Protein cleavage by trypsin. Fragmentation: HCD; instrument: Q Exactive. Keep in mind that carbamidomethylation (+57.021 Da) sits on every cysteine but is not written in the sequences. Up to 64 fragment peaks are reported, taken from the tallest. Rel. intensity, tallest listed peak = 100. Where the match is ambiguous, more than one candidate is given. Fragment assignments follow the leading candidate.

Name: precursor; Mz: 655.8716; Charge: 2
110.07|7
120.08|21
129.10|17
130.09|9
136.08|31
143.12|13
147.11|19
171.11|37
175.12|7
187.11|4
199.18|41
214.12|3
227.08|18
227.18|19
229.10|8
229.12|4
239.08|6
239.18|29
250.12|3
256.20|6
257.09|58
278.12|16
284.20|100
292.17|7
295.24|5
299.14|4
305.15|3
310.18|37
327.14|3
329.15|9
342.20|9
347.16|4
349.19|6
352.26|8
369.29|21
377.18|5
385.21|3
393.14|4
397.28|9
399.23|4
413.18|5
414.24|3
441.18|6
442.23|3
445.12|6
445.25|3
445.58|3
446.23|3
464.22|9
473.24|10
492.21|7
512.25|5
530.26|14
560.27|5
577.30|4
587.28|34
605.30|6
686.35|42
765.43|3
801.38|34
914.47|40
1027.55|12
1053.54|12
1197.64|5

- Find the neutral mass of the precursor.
  Computed: 1309.729 Da. Method: (m/z − 1.00728) × 2.

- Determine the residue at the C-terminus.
  Lysine, written K.

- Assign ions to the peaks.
  129.10 y(1)-H2O; 130.09 y(1)-NH3; 136.08 Y immonium; 143.12 a(2); 147.11 y(1); 171.11 b(2); 199.18 internal LI-CO; 214.12 internal VGG; 227.18 internal LI; 229.12 internal LD; 256.20 a(3); 278.12 internal GGY; 284.20 b(3); 292.17 y(2)-H2O; 299.14 internal YY-CO; 310.18 y(2); 327.14 internal YY; 329.15 internal DVGG; 342.20 internal ILD; 369.29 a(4); 377.18 internal VGGY; 385.21 internal LDVG; 397.28 b(4); 441.18 internal GGYY; 473.24 y(3); 512.25 y(4)-H2O; 530.26 y(4); 587.28 y(5); 686.35 y(6); 801.38 y(7); 914.47 y(8); 1027.55 y(9)

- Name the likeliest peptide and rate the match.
  LGLILDVGGYYK (prob. 99%)

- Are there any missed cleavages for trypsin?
  No, none.